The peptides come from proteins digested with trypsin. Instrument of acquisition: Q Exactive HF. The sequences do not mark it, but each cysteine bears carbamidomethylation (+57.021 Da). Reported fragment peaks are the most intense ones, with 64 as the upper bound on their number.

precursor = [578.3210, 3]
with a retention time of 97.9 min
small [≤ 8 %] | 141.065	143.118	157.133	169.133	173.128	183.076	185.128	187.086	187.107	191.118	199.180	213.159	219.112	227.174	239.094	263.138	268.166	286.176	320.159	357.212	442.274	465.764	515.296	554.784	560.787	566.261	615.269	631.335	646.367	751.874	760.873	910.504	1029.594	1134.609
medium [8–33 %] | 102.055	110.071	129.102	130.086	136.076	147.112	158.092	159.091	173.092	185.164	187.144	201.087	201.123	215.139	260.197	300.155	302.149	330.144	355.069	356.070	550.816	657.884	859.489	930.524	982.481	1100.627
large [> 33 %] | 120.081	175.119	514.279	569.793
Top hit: EAFATIAVAADKVDALK
Reliability: 0.99
Mods: none
Molecular formula: C78H129N19O25
Monoisotopic mass: 1731.9407 Da
Precursor mass error: +0.3 ppm
Share of listed intensity explained: 41%
Backbone bonds with an ion: 8 of 16
Peak identities:
102.055  a1
120.081  Imm-F
129.102  y1-H2O
130.086  y1-NH3
147.112  y1
173.092  a2
183.076  b2-H2O
201.087  b2
260.197  y2
268.166  internal-ATI-H2O
286.176  internal-ATI
300.155  internal-DAL
320.159  a3
330.144  b3-H2O
357.212  internal-ATIA
465.764  y9++
515.296  y10++
550.816  y11++
657.884  y13++
859.489  y8
930.524  y9
1029.594  y10
1100.627  y11